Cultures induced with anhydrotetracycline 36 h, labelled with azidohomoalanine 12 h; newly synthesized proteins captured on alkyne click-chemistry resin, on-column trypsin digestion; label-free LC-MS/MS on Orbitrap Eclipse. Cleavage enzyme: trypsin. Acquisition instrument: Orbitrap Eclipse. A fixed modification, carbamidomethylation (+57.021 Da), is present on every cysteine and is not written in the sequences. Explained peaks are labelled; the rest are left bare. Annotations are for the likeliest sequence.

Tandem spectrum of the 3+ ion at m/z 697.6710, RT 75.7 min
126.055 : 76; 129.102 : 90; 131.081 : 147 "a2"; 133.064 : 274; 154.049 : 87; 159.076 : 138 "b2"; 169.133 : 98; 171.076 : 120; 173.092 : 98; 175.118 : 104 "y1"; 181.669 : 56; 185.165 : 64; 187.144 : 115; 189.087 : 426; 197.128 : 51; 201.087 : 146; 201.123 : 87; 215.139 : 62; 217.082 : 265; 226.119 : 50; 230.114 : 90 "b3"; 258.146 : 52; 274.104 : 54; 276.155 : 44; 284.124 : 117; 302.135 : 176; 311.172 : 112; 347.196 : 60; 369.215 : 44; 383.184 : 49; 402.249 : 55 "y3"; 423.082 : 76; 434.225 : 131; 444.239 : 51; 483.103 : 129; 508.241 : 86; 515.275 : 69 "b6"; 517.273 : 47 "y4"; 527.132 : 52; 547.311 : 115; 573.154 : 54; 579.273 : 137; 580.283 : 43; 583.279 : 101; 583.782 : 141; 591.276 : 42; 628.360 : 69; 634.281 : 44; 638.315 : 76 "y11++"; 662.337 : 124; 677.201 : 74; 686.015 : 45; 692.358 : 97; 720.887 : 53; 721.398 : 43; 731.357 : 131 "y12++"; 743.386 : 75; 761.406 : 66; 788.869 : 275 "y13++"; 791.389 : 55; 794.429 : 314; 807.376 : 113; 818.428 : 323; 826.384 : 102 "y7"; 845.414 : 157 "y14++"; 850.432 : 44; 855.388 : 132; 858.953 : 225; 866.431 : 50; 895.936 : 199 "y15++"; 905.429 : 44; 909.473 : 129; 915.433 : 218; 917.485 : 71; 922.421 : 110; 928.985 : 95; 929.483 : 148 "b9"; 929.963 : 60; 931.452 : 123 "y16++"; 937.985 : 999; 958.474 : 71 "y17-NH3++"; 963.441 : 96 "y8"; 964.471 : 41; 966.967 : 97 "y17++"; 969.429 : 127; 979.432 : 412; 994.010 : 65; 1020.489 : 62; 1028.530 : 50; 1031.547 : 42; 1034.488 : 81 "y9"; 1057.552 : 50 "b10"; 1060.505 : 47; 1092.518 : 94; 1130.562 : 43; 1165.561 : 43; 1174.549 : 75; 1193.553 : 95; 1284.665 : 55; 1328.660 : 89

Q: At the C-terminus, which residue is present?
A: R = arginine.

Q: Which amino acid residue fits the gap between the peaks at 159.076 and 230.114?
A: Spacing 71.038 -> alanine (A), residue mass 71.037.

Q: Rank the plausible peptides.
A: SAAATLDWLQAHGHDDQVR
Match confidence: 99%
Likely also present: SEGTEFRPGVNVGVDISAEK, charge 3, m/z 697.68; its peaks: b2 217.082, b3 274.104, y2 276.155, y3 347.196, y4 434.225, y5 547.311, y6 662.337, y7 761.406, y8 818.428, b10 1060.505, b11 1174.549